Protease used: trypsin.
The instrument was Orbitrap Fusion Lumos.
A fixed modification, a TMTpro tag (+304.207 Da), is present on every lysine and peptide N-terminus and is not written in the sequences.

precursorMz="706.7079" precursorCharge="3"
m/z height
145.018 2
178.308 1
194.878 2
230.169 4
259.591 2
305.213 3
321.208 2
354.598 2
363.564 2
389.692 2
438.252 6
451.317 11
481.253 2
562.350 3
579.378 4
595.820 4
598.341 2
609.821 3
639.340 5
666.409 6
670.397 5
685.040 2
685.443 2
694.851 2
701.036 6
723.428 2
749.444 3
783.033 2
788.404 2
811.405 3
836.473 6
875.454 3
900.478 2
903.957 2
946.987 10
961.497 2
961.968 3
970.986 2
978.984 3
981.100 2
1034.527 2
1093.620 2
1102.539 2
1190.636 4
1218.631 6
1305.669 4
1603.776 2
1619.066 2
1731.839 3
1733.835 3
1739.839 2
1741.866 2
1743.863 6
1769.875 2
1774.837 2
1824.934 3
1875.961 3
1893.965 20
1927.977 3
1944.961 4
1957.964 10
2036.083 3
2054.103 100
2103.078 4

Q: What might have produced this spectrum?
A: NQREETGVSM(ox)SQK
Conf.: high, 99%

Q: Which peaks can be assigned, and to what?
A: 305.213: tag ion | 451.317: y1 | 481.253: b5^2+ | 562.350: y2-17 | 579.378: y2 | 609.821: b8^2+ | 666.409: y3 | 701.036: precursor-17^3+ | 749.444: y4-64 | 836.473: y5-64 | 900.478: y5 | 961.497: b5 | 1093.620: y8-64 | 1102.539: b7-17 | 1190.636: a8 | 1218.631: b8 | 1305.669: b9

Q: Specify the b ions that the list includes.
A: b5, b8 and b9.

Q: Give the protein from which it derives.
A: Mitochondrial import inner membrane translocase subunit Tim21 (Timm21, Q8CCM6), residues 86 to 98.

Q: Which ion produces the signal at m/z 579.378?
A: Peak at m/z 579.378, assigned y2: the last 2 residues (QK), charge 1+.

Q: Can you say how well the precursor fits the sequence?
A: Theory gives m/z 706.7083; the error is then -0.6 ppm.